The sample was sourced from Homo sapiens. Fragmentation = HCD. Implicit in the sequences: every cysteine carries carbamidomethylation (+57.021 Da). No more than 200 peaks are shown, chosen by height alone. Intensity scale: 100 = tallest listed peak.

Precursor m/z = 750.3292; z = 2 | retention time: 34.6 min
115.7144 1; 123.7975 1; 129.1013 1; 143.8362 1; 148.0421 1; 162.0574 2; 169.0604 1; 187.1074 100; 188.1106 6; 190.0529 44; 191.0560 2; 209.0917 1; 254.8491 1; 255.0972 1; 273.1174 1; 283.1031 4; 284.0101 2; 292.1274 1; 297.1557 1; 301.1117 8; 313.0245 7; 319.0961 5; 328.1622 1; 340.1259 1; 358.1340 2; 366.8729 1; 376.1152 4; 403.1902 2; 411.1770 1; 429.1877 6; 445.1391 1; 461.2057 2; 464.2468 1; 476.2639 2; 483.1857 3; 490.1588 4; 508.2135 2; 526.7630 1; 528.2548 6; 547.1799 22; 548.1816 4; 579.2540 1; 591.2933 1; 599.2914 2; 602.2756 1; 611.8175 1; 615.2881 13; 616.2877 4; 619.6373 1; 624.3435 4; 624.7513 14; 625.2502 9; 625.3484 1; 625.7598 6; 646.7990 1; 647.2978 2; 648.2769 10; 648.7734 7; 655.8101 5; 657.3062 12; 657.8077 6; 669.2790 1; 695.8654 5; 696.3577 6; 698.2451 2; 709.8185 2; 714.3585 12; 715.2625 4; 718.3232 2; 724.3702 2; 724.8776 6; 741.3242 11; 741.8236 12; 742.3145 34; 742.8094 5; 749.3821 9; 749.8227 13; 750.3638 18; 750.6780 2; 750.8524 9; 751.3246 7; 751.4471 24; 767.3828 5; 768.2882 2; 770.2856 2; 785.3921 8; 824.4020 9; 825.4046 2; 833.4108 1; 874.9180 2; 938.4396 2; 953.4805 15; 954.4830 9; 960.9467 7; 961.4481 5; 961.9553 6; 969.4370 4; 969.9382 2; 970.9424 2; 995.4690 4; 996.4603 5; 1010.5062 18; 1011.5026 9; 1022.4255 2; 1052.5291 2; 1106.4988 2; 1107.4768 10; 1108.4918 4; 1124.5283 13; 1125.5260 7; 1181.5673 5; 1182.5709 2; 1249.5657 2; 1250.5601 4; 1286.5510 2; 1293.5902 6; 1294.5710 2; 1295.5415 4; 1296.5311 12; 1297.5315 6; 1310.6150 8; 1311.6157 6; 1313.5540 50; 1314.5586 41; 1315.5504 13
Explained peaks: 187.11 = y2 +PA; 615.29 = y5 +HYQ; 714.36 = y6 +V; 785.39 = y7 +A; 953.48 = y9 +PA; 1010.51 = y10 +G; 1124.53 = y11 +N; 1181.57 = y12 +G; 591.29 = y12^2; 1310.62 = y13 +E; 655.81 = y13^2; 190.05 = b1 +(ac)-M(ox); 319.10 = b2 +E; 376.12 = b3 +G; 490.16 = b4 +N; 547.18 = b5 +G; 715.26 = b7 +PA; 1022.43 = b10 +AVH; 1313.55 = b12 +YQ; 297.16 = y3-H2O; 461.21 = y4-NH3; 1293.59 = y13-NH3; 646.80 = y13-H2O^2; 647.30 = y13-NH3^2; 255.10 = b2-CH4SO; 483.19 = b5-CH4SO; 698.25 = b7-NH3; 768.29 = b8-H2O; 1295.54 = b12-H2O; 1296.53 = b12-NH3; 648.28 = b12-H2O^2; 162.06 = a1; 741.32 = precursor-H2O^2; 741.82 = precursor-NH3^2; 283.10 = EGN-H2O internal; 292.13 = YQ internal; 301.11 = EGN internal; 358.13 = EGNG internal; 429.19 = HYQ internal; 476.26 = PAAVH internal; 528.25 = VHYQ internal; 188.11 = y2 M+1; 191.06 = b1 M+1; 548.18 = b5 M+1; 616.29 = y5 M+1; 648.77 = b12-H2O^2 M+1; 954.48 = y9 M+1; 1011.50 = y10 M+1; 1125.53 = y11 M+1; 1182.57 = y12 M+1; 1297.53 = b12-NH3 M+1; 1311.62 = y13 M+1; 1314.56 = b12 M+1
Likeliest peptide: (ac)-M(ox)EGNGPAAVHYQPA (confidence 99%)
Mods: acetylation on the N-terminus and oxidation on M1; Error: -4.8 ppm; Cleavages seen: 10 of 13; Protein match: Protein N-terminal glutamine amidohydrolase (NTAQ1, Q96HA8); Species: Homo sapiens; Precursor neutral mass: 1498.644 Da; Order taken from the database: P6-A7, Y11-Q12, P13-A14